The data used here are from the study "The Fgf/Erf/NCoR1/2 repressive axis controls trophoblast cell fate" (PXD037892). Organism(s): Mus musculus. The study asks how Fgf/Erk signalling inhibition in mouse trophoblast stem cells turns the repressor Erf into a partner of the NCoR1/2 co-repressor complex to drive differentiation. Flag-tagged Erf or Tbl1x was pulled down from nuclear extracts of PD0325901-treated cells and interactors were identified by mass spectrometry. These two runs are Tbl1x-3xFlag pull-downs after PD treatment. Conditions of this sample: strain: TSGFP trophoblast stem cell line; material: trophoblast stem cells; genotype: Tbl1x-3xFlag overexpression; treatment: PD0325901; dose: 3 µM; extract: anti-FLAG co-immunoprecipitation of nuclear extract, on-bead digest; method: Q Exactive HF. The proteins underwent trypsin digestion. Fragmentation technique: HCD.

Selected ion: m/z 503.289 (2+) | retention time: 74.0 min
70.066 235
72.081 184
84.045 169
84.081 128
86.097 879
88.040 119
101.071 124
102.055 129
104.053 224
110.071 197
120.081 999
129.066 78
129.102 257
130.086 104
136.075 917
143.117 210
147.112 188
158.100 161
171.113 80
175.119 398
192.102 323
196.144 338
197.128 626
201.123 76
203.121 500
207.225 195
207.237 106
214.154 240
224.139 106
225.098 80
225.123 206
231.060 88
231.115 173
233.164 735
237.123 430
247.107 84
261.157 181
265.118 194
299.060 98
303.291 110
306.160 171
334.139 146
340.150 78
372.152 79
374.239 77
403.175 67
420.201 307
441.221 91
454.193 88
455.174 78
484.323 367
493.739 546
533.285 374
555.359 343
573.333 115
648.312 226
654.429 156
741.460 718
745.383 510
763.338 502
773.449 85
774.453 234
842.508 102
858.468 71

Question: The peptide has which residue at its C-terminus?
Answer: Residue: arginine (R).

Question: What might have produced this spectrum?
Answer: YTSVAPVLR, 99%

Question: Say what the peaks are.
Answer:
175.12	y1
484.32	y4
555.36	y5
654.43	y6
741.46	y7
842.51	y8
265.12	b2
247.11	b2-H2O
334.14	b3-H2O
237.12	a2
70.07	Imm-P
72.08	Imm-V
86.10	Imm-L/I
136.08	Imm-Y

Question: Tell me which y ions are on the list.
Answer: y1, y4, y5, y6, y7 and y8.